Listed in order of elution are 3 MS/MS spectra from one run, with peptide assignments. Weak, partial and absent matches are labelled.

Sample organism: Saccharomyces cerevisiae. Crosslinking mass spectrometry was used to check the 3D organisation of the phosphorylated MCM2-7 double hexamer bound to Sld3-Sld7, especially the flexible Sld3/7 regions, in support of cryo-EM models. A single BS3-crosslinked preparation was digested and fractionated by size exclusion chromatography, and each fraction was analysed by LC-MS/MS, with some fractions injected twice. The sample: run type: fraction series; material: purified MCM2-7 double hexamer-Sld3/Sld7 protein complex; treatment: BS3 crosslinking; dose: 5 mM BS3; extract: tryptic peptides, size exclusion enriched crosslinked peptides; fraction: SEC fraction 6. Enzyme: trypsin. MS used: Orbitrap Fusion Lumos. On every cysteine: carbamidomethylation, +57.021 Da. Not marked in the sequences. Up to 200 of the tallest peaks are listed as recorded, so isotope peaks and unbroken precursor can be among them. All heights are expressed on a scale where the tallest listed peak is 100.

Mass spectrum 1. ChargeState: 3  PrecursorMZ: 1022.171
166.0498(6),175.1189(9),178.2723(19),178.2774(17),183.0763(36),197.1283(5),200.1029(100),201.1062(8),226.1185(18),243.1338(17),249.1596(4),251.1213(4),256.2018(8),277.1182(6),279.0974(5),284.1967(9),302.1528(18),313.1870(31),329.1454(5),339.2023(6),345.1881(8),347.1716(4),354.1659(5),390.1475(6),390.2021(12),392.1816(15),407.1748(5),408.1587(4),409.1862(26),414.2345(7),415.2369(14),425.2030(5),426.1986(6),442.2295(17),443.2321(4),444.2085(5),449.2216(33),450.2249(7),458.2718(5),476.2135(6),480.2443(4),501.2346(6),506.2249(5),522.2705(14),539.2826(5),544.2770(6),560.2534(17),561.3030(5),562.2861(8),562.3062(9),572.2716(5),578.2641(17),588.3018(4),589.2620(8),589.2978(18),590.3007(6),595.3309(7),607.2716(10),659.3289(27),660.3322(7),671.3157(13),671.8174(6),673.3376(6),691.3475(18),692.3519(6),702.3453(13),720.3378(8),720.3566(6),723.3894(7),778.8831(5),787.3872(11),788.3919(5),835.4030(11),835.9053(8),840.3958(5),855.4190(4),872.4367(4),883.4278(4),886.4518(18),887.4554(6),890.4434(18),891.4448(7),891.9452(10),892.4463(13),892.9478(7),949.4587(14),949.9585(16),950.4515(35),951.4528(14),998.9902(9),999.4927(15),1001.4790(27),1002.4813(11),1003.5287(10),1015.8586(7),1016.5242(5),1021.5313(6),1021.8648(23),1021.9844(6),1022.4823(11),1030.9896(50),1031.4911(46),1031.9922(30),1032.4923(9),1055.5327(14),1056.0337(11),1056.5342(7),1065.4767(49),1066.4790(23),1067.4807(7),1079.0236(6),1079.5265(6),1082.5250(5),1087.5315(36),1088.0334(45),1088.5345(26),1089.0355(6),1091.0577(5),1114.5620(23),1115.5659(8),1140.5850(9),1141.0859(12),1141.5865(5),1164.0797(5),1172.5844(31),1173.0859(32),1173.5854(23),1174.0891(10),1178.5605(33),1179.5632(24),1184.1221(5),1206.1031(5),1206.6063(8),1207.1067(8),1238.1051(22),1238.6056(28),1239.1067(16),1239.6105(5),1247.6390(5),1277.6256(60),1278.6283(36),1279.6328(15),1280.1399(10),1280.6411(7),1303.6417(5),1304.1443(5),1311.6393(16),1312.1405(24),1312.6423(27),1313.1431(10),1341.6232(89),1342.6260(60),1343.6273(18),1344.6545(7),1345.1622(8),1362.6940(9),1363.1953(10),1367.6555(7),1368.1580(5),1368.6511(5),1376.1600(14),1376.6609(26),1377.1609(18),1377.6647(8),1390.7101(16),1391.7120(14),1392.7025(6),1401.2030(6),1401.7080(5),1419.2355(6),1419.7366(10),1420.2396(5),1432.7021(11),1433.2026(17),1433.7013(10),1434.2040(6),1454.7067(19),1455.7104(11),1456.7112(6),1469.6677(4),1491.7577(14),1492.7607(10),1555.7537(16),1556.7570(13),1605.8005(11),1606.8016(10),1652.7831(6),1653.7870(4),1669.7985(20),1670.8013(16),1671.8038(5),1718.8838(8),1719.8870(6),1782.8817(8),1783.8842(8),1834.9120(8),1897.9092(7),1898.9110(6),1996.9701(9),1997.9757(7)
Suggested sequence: AQIEFMK(ac)IYDLNTIYIDYQHLSM(ox)R via the M+1 peak, high
Peak identities: 175.1189: y1; 409.1862: y3; 522.2705: y4; 659.3289: y5; 787.3872: y6; 950.4515: y7; 1065.4767: y8; 1178.5605: y9; 1341.6232: y10; 671.3157: y10^2; 1454.7067: y11; 1555.7537: y12; 1669.7985: y13; 835.4030: y13^2; 1782.8817: y14; 891.9452: y14^2; 1897.9092: y15; 949.4587: y15^2; 1030.9896: y16^2; 1087.5315: y17^2; 1172.5844: y18^2; 1238.1051: y19^2; 1311.6393: y20^2; 1376.1600: y21^2; 1432.7021: y22^2; 200.1029: b2; 313.1870: b3; 442.2295: b4; 589.2978: b5; 720.3378: b6; 890.4434: b7; 1003.5287: b8; 345.1881: y3-CH4SO; 458.2718: y4-CH4SO; 595.3309: y5-CH4SO; 723.3894: y6-CH4SO; 886.4518: y7-CH4SO; 1001.4790: y8-CH4SO; 1114.5620: y9-CH4SO; 1277.6256: y10-CH4SO; 1390.7101: y11-CH4SO; 1491.7577: y12-CH4SO; 1605.8005: y13-CH4SO; 1652.7831: y13-NH3; 1718.8838: y14-CH4SO; 883.4278: y14-NH3^2; 1996.9701: y16-CH4SO; 998.9902: y16-CH4SO^2; 1055.5327: y17-CH4SO^2; 1079.0236: y17-NH3^2; 1140.5850: y18-CH4SO^2; 1164.0797: y18-NH3^2; 1206.1031: y19-CH4SO^2; 1279.6328: y20-CH4SO^2; 1367.6555: y21-NH3^2; 183.0763: b2-NH3; 425.2030: b4-NH3; 572.2716: b5-NH3; 872.4367: b7-H2O; 414.2345: a4; 561.3030: a5; 243.1338: int IE; 256.2018: int K(ac)I-CO; 277.1182: int EF; 279.0974: int YD; 284.1967: int K(ac)I; 302.1528: int MK(ac); 390.1475: int EFM-H2O; 390.2021: int IEF; 392.1816: int IYD; 408.1587: int EFM; 415.2369: int MK(ac)I; 444.2085: int DLNT; 449.2216: int FMK(ac); 506.2249: int YDLN; 562.2861: int K(ac)IYD; 562.3062: int FMK(ac)I; 578.2641: int EFMK(ac); 201.1062: b2+i; 443.2321: b4+i; 450.2249: int FMK(ac)+i; 590.3007: b5+i; 660.3322: y5+i; 671.8174: y10^2+i; 788.3919: y6+i; 835.9053: y13^2+i; 887.4554: y7-CH4SO+i; 891.4448: b7+i; 892.4463: y14^2+i; 892.9478: y14^2+2i; 949.9585: y15^2+i; 951.4528: y7+i; 999.4927: y16-CH4SO^2+i; 1002.4813: y8-CH4SO+i; 1031.4911: y16^2+i; 1031.9922: y16^2+2i; 1032.4923: y16^2+3i; 1056.0337: y17-CH4SO^2+i; 1056.5342: y17-CH4SO^2+2i; 1066.4790: y8+i; 1067.4807: y8+2i; 1079.5265: y17-NH3^2+i; 1088.0334: y17^2+i; 1088.5345: y17^2+2i; 1089.0355: y17^2+3i; 1115.5659: y9-CH4SO+i; 1141.0859: y18-CH4SO^2+i; 1141.5865: y18-CH4SO^2+2i; 1173.0859: y18^2+i; 1173.5854: y18^2+2i; 1174.0891: y18^2+3i; 1179.5632: y9+i; 1206.6063: y19-CH4SO^2+i; 1207.1067: y19-CH4SO^2+2i; 1238.6056: y19^2+i; 1239.1067: y19^2+2i; 1239.6105: y19^2+3i; 1278.6283: y10-CH4SO+i; 1280.1399: y20-CH4SO^2+i; 1280.6411: y20-CH4SO^2+2i; 1312.1405: y20^2+i; 1312.6423: y20^2+2i; 1313.1431: y20^2+3i; 1342.6260: y10+i; 1343.6273: y10+2i; 1368.1580: y21-NH3^2+i; 1368.6511: y21-NH3^2+2i; 1376.6609: y21^2+i; 1377.1609: y21^2+2i; 1377.6647: y21^2+3i; 1391.7120: y11-CH4SO+i; 1433.2026: y22^2+i; 1433.7013: y22^2+2i; 1434.2040: y22^2+3i; 1455.7104: y11+i; 1456.7112: y11+2i; 1492.7607: y12-CH4SO+i; 1556.7570: y12+i; 1606.8016: y13-CH4SO+i; 1653.7870: y13-NH3+i; 1670.8013: y13+i; 1671.8038: y13+2i; 1719.8870: y14-CH4SO+i; 1783.8842: y14+i; 1898.9110: y15+i; 1997.9757: y16-CH4SO+i

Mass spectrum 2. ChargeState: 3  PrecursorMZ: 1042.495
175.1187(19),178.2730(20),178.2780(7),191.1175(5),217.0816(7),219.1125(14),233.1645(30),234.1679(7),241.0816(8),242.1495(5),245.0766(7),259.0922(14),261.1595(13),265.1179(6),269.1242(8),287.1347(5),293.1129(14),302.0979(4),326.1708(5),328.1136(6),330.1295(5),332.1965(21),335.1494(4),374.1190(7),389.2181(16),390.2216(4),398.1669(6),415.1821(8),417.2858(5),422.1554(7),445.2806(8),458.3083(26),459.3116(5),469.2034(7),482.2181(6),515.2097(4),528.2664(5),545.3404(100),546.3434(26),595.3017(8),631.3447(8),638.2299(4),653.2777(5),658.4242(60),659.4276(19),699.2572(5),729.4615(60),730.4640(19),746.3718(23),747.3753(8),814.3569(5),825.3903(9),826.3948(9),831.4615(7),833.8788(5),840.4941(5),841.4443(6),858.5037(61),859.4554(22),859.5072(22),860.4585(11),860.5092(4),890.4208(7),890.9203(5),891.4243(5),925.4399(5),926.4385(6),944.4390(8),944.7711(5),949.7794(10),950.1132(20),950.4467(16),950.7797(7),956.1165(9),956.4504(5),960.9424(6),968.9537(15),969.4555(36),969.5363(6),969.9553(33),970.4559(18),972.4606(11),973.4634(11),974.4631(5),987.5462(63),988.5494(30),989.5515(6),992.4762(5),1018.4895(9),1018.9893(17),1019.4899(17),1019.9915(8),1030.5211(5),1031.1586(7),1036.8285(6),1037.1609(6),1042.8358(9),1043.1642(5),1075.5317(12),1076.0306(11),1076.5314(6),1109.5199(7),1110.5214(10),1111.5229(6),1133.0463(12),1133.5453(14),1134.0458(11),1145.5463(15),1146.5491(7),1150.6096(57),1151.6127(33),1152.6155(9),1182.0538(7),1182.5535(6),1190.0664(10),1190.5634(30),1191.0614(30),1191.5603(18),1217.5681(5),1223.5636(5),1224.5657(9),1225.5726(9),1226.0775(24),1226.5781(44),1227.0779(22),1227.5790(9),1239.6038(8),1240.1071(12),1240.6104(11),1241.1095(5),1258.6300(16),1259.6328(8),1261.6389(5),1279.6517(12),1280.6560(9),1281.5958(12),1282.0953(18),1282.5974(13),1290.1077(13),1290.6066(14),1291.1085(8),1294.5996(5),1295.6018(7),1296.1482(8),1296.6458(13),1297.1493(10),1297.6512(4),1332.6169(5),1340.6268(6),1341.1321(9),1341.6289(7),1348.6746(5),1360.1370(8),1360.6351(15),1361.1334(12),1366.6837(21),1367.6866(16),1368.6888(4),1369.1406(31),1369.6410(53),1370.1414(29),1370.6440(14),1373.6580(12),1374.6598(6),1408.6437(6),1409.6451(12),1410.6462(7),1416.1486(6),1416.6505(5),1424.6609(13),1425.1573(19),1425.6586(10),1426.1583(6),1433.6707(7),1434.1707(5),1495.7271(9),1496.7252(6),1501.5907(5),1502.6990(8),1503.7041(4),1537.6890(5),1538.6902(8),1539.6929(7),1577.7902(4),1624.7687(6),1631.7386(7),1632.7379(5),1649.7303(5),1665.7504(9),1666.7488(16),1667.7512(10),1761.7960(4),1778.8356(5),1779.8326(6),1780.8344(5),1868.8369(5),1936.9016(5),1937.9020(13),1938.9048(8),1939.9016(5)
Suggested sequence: FLQGTQADDLVSAIQQ(deam)NAN(deam)HFTELFCR, low or FLQGTQADDLVSAIQ(deam)QNAN(deam)HFTELFCR, very low or FLQGTQADDLVSAIQQ(deam)N(deam)ANHFTELFCR, very low or FLQGTQADDLVSAIQ(deam)QN(deam)ANHFTELFCR, very low
The fragments leave the site open.
Peak identities, assuming the first: 175.1187: y1; 335.1494: y2; 482.2181: y3; 595.3017: y4; 825.3903: y6; 972.4606: y7; 1109.5199: y8; 1224.5657: y9; 1295.6018: y10; 1409.6451: y11; 1538.6902: y12; 1666.7488: y13; 833.8788: y13^2; 1779.8326: y14; 890.4208: y14^2; 1937.9020: y16; 969.4555: y16^2; 1018.9893: y17^2; 1075.5317: y18^2; 1133.0463: y19^2; 1190.5634: y20^2; 1226.0775: y21^2; 1290.1077: y22^2; 1340.6268: y23^2; 1369.1406: y24^2; 261.1595: b2; 389.2181: b3; 1649.7303: y13-NH3; 1761.7960: y14-H2O; 960.9424: y16-NH3^2; 1182.0538: y20-NH3^2; 1217.5681: y21-NH3^2; 1281.5958: y22-NH3^2; 1360.1370: y24-H2O^2; 1360.6351: y24-NH3^2; 1424.6609: y25-NH3^2; 1258.6300: b12-NH3; 233.1645: a2; 1036.8285: precursor-NH3^3; 234.1679: a2+i; 390.2216: b3+i; 826.3948: y6+i; 890.9203: y14^2+i; 891.4243: y14^2+2i; 969.9553: y16^2+i; 970.4559: y16^2+2i; 973.4634: y7+i; 974.4631: y7+2i; 1019.4899: y17^2+i; 1019.9915: y17^2+2i; 1037.1609: precursor-NH3^3+i; 1076.0306: y18^2+i; 1076.5314: y18^2+2i; 1110.5214: y8+i; 1111.5229: y8+2i; 1133.5453: y19^2+i; 1134.0458: y19^2+2i; 1182.5535: y20-NH3^2+i; 1191.0614: y20^2+i; 1191.5603: y20^2+2i; 1225.5726: y9+i; 1226.5781: y21^2+i; 1227.0779: y21^2+2i; 1227.5790: y21^2+3i; 1259.6328: b12-NH3+i; 1282.0953: y22-NH3^2+i; 1282.5974: y22-NH3^2+2i; 1290.6066: y22^2+i; 1291.1085: y22^2+2i; 1341.1321: y23^2+i; 1341.6289: y23^2+2i; 1361.1334: y24-NH3^2+i; 1369.6410: y24^2+i; 1370.1414: y24^2+2i; 1370.6440: y24^2+3i; 1410.6462: y11+i; 1425.1573: y25-NH3^2+i; 1425.6586: y25-NH3^2+2i; 1426.1583: y25-NH3^2+3i; 1539.6929: y12+i; 1667.7512: y13+i; 1780.8344: y14+i; 1938.9048: y16+i; 1939.9016: y16+2i

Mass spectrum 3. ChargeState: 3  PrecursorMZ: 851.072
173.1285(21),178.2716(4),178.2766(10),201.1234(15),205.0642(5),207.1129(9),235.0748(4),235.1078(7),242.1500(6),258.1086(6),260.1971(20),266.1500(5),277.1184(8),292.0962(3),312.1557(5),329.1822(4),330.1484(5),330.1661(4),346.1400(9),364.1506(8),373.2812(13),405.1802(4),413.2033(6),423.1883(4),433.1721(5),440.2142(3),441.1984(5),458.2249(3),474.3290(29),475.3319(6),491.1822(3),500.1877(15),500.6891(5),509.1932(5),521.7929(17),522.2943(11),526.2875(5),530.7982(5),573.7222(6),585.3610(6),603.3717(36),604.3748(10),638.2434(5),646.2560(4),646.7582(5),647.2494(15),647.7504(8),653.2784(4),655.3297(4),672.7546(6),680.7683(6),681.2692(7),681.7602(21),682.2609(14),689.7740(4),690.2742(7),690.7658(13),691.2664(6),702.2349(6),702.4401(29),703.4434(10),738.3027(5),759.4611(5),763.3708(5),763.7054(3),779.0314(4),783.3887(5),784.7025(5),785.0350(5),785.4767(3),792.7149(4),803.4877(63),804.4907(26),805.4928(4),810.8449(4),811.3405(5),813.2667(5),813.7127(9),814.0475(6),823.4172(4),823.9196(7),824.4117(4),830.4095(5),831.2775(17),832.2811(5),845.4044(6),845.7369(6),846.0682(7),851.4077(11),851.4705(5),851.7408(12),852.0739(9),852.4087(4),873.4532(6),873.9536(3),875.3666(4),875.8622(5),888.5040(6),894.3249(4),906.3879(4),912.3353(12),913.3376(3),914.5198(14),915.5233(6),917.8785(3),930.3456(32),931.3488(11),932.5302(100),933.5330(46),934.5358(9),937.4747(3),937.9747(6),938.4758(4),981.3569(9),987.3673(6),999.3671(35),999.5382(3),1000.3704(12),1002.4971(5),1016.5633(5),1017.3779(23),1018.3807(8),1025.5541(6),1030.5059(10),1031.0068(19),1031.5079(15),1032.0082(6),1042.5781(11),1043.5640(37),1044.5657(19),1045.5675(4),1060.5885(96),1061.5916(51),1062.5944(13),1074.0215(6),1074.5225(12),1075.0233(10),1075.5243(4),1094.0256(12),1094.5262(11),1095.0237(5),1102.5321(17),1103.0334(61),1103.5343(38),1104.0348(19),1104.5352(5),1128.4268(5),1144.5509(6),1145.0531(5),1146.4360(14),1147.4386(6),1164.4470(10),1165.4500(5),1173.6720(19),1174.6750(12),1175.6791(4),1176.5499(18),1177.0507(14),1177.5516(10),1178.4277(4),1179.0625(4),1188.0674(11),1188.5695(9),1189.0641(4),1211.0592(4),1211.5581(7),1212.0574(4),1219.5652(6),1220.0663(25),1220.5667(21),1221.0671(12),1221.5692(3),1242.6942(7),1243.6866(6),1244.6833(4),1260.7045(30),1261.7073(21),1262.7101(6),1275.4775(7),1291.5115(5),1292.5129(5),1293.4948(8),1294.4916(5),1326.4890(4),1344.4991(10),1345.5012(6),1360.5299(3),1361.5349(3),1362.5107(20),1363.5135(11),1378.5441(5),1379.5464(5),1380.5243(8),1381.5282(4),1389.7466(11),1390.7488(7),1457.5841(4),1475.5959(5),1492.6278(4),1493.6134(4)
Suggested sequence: ISM(ox)GSGEEVSFESLQETVETLLK + a sodium ion in place of a proton (+21.982 Da) (site open), fairly high
Peak identities: 260.1971: y2; 373.2812: y3; 474.3290: y4; 603.3717: y5; 702.4401: y6; 803.4877: y7; 932.5302: y8; 1060.5885: y9; 530.7982: y9^2; 1173.6720: y10; 1260.7045: y11; 823.4172: y14^2; 937.4747: y16^2; 1030.5059: y18^2; 1074.0215: y19^2; 1102.5321: y20^2; 1219.5652: y22^2; 201.1234: b2; 405.1802: b4; 906.3879: b9; 1291.5115: b12; 1378.5441: b13; 585.3610: y5-H2O; 785.4767: y7-H2O; 914.5198: y8-H2O; 1042.5781: y9-H2O; 1043.5640: y9-NH3; 521.7929: y9-H2O^2; 1242.6942: y11-H2O; 1094.0256: y20-NH3^2; 1211.0592: y22-NH3^2; 330.1484: b3-H2O; 1360.5299: b13-H2O; 173.1285: a2; 845.4044: precursor-NH3^3; 205.0642: int M(ox)G; 207.1129: int SF-CO; 235.0748: int SM(ox); 235.1078: int SF; 242.1500: int LQ; 258.1086: int QE; 292.0962: int SM(ox)G; 312.1557: int ETV-H2O; 329.1822: int SLQ; 330.1661: int ETV; 458.2249: int SLQE; 475.3319: y4+i; 522.2943: y9-H2O^2+i; 604.3748: y5+i; 703.4434: y6+i; 804.4907: y7+i; 805.4928: y7+2i; 823.9196: y14^2+i; 845.7369: precursor-NH3^3+i; 846.0682: precursor-NH3^3+2i; 915.5233: y8-H2O+i; 933.5330: y8+i; 934.5358: y8+2i; 937.9747: y16^2+i; 938.4758: y16^2+2i; 1031.0068: y18^2+i; 1031.5079: y18^2+2i; 1032.0082: y18^2+3i; 1044.5657: y9-NH3+i; 1045.5675: y9-NH3+2i; 1061.5916: y9+i; 1062.5944: y9+2i; 1074.5225: y19^2+i; 1075.0233: y19^2+2i; 1075.5243: y19^2+3i; 1094.5262: y20-NH3^2+i; 1095.0237: y20-NH3^2+2i; 1174.6750: y10+i; 1175.6791: y10+2i; 1211.5581: y22-NH3^2+i; 1212.0574: y22-NH3^2+2i; 1243.6866: y11-H2O+i; 1244.6833: y11-H2O+2i; 1261.7073: y11+i; 1262.7101: y11+2i; 1292.5129: b12+i; 1361.5349: b13-H2O+i; 1379.5464: b13+i